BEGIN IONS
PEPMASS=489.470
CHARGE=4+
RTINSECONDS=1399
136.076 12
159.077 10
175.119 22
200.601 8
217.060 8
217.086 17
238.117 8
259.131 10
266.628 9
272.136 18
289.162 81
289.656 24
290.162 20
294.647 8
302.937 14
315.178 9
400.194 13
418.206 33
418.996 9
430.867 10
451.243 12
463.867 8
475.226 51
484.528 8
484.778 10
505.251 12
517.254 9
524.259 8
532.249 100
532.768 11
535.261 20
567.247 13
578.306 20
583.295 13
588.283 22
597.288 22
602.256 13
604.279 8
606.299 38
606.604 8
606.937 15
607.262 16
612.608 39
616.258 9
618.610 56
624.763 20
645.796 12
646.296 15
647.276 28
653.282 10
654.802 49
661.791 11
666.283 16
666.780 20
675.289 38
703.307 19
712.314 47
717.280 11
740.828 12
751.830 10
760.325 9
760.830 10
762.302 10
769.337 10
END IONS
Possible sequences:
1) TGRYGATDRSQDDGGENR (confidence 0.99)
Bond coverage: 14 of 17
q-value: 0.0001
Residues the ladder does not order: Y4-G5, R9-Q11
Explained peaks: [(532.249, "y5+"), (289.162, "y2+"), (618.610, "y17+++"), (475.226, "y4+"), (654.802, "b12++"), (712.314, "b13++"), (606.299, "b6+"), (675.289, "y12++"), (418.206, "y3+"), (647.276, "y6+"), (175.119, "y1+"), (597.288, "b11++"), (535.261, "b5+"), (624.763, "y11++"), (578.306, "a6+"), (666.780, "y12-NH3++"), (703.307, "b13-H2O++"), (272.136, "y2-NH3+"), (666.283, "y12-H2O++"), (646.296, "b12-H2O++ isotope"), (400.194, "y3-H2O+"), (567.247, "y10++"), (645.796, "b12-H2O++"), (740.828, "b14++"), (136.076, "imm. Y"), (159.077, "b2+"), (760.830, "b15-NH3++"), (769.337, "b15++"), (259.131, "b5-H2O++"), (762.302, "y7+"), (315.178, "b3+"), (760.325, "b15-H2O++"), (517.254, "b5-H2O+"), (266.628, "y5++"), (238.117, "y4++"), (200.601, "y3-H2O++"), (294.647, "b6-H2O++")]

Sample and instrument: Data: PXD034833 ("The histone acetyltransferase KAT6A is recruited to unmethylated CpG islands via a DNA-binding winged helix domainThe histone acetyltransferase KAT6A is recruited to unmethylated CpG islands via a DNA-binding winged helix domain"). Derived from Homo sapiens. Sample details: strain: HEK293; material: cells; extract: FLAG immunoprecipitation. Enzymatic digestion was performed using trypsin. MS/MS on Q Exactive HF, fragmentation by HCD.